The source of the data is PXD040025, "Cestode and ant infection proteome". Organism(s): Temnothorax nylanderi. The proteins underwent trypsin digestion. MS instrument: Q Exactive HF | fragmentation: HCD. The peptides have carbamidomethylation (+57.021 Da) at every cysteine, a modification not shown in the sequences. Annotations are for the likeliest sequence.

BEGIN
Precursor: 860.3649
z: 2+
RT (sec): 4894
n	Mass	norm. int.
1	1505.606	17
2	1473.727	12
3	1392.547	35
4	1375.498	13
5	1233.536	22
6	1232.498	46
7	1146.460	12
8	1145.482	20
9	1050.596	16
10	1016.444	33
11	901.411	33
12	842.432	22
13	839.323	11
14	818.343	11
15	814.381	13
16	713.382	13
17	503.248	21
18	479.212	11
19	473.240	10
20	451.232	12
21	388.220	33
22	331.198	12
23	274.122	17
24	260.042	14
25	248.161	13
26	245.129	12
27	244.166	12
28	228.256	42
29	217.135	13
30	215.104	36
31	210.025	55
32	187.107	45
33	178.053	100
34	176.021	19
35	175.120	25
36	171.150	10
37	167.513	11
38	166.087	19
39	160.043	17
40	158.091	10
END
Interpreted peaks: 175.120 is y_1+; 451.232 is y_3+; 814.381 is y_6+; 901.411 is y_7+; 1016.444 is y_8+; 1145.482 is y_9+; 1232.498 is y_10+; 1392.547 is y_11+; 215.104 is b_2+; 158.091 is y_1-NH3+; 187.107 is a_2+
Hits:
1) DVICSEDSTFDEFR [99%]
PTMs: only the fixed ones | Molecular formula: C72H106N18O29S | Theoretical neutral mass: 1718.7094 Da | Precursor mass error: +3.4 ppm | Share of listed intensity explained: 34% | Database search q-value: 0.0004 | Neutral mass: 1718.715 Da | Order taken from the database: D1-V2, T9-D11, E12-F13